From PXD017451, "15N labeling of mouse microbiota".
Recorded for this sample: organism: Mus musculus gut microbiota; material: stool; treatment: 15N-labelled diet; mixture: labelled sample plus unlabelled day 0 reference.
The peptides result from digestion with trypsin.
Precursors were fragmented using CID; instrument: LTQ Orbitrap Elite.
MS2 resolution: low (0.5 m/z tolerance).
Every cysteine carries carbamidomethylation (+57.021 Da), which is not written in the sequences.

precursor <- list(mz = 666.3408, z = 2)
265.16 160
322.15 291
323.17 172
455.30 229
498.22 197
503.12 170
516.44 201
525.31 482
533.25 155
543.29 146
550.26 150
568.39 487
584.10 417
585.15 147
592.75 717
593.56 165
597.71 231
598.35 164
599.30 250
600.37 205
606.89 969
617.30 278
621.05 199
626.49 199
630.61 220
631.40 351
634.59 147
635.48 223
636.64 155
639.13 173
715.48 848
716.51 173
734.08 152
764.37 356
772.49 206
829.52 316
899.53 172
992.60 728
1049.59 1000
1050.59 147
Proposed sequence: RAVQLFGGYGYT (confidence 99%)
Formula: C62H90N16O17; Theoretical neutral mass: 1330.6670 Da; Explained intensity: 60%; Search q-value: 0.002; Observed mass: 1330.667 Da; Cleavage: one end was not made by the enzyme; Stretches of unproven order: R1-Q4
Ion assignments:
m/z 265.16: y2-H2O
m/z 322.15: y3-H2O
m/z 455.30: b4
m/z 503.12: y4
m/z 525.31: b10²⁺
m/z 543.29: y5-NH3
m/z 568.39: b5
m/z 599.30: y6-H2O
m/z 606.89: b11²⁺
m/z 617.30: y6
m/z 715.48: b6
m/z 716.51: b6 isotope
m/z 764.37: y7
m/z 772.49: b7
m/z 829.52: b8
m/z 992.60: b9
m/z 1049.59: b10
m/z 1050.59: b10 isotope